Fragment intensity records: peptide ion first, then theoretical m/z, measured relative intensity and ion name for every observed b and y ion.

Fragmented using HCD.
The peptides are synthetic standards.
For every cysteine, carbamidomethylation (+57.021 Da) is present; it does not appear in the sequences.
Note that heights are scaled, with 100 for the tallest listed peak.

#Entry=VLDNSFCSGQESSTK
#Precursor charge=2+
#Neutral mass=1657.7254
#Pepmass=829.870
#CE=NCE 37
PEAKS
147.113:23 y1
213.160:55 b2
248.160:28 y2
328.187:30 b3
335.193:35 y3
422.225:83 y4
442.230:6 b4
492.209:2 y9(2+)
529.262:8 b5
551.267:48 y5
676.330:3 b6
679.326:16 y6
736.347:65 y7
823.379:95 y8
983.410:100 y9
1130.478:52 y10
1217.510:33 y11
1331.553:16 y12
1446.580:24 y13
1559.664:3 y14

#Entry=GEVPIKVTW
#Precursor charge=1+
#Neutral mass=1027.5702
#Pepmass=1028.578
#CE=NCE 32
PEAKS
187.071:12 b2
205.097:4 y1
286.140:33 b3
306.145:23 y2
383.193:53 b4
496.277:18 b5
533.308:50 y4
624.372:19 b6
723.440:100 b7
743.445:71 y6
824.488:34 b8
842.513:15 y7

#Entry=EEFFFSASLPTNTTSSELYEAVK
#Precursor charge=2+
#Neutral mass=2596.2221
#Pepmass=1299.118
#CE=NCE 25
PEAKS
317.218:3 y3
406.161:6 b3
446.261:4 y4
553.229:5 b4
609.324:5 y5
700.298:4 b5
722.408:2 y6
770.380:3 y14(2+)
787.330:3 b6
858.367:7 b7
945.399:6 b8
1025.515:3 y9
1058.483:8 b9
1096.542:2 y20(2+)
1126.563:4 y10
1227.610:3 y11
1341.653:3 y12
1442.701:2 y13
1539.754:100 y14
1652.838:9 y15
1739.870:12 y16
1810.907:5 y17
1897.939:5 y18